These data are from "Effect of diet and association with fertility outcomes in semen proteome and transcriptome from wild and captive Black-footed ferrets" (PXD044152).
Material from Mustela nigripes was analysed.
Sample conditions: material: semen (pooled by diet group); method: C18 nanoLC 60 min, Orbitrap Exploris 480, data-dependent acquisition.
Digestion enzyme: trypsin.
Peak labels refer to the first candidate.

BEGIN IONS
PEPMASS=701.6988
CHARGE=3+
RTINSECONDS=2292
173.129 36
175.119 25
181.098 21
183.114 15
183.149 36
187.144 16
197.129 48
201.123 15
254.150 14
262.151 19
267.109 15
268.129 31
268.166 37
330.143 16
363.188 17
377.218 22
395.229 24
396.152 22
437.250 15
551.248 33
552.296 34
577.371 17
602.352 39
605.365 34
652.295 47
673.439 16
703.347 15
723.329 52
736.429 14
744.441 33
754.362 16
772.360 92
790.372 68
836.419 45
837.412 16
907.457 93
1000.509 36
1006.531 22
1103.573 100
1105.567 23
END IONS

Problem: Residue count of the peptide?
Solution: 20 residues long.

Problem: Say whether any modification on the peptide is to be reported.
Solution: Modifications to report: none.

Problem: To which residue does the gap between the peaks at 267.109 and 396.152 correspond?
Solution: The peaks are 129.043 apart, matching glutamate (E) with residue mass 129.043.

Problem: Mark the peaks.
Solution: [(363.19, "y(3)+"), (551.25, "y(5)+"), (652.30, "y(6)+"), (723.33, "y(7)+"), (836.42, "y(8)+"), (907.46, "y(9)+"), (1006.53, "y(10)+"), (1103.57, "y(11)+"), (552.30, "y(11)++"), (267.11, "b(2)+"), (396.15, "b(3)+"), (703.35, "b(6)+"), (790.37, "b(7)+"), (1000.51, "b(9)+"), (772.36, "b(7)-H2O+"), (173.13, "int(LS-CO)"), (183.11, "int(LS-H2O)"), (197.13, "int(PV)"), (201.12, "int(LS)"), (268.17, "int(PVA)"), (395.23, "int(PPLS)"), (605.37, "int(PPLSPI)")]

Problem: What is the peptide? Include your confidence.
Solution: EHEPPLSPIPVALATGMSEK (99%)

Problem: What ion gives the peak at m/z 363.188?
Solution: Ion: y(3)+. m/z: 363.188. Corresponds to the last 3 residues (SEK), charge 1+.

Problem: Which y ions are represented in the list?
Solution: y3, y5, y6, y7, y8, y9, y10 and y11.